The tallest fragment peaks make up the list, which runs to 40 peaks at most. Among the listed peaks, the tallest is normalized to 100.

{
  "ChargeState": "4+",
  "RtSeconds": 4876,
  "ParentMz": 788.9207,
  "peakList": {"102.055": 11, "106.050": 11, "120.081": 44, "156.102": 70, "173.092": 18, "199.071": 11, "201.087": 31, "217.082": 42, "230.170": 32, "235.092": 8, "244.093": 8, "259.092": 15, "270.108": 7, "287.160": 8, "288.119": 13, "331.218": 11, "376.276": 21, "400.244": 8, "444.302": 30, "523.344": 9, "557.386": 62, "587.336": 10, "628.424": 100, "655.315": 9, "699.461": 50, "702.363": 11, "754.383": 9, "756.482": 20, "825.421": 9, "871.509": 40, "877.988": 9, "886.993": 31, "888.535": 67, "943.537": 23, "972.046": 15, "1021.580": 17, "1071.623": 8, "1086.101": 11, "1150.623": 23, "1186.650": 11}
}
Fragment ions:
E immonium: 102.055
y1: 106.050
F immonium: 120.081
internal AE-CO: 173.092
internal AE: 201.087
y2-H2O: 217.082
intact tag: 230.170
y2: 235.092
internal AGD: 244.093
internal EE: 259.092
y3-H2O: 288.119
b1: 331.218
b2: 444.302
b3: 557.386
internal GDGK(+229.16): 587.336
b4: 628.424
b5: 699.461
b6: 756.482
b7: 871.509
b13-H2O^2: 877.988
b13^2: 886.993
b14^2: 943.537
b15^2: 972.046
b16^2: 1021.580
b8: 1071.623
b17^2: 1086.101
b18^2: 1150.623
b9: 1186.650
Peptide candidates: {"(+229.16)-TLLAAGDK(+72.02)DGDGK(+229.16)IGVEEFSTLVAES": "75%"}
Observed mass: 3151.654 Da

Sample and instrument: In terms of species, the sample is from Mus musculus. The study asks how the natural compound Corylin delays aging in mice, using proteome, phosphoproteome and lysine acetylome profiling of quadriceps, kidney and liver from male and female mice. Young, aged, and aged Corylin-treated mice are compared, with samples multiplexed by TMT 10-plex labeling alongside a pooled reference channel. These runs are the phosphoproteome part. Sample details: strain: C57BL/6J; material: quadriceps muscle; extract: TiO2 phosphopeptide enrichment (acetyl-lysine flow-through); sex: female; mixed groups: young, aged, aged + Corylin, pooled reference. Proteolysis was carried out with trypsin. MS used: Orbitrap Fusion Lumos.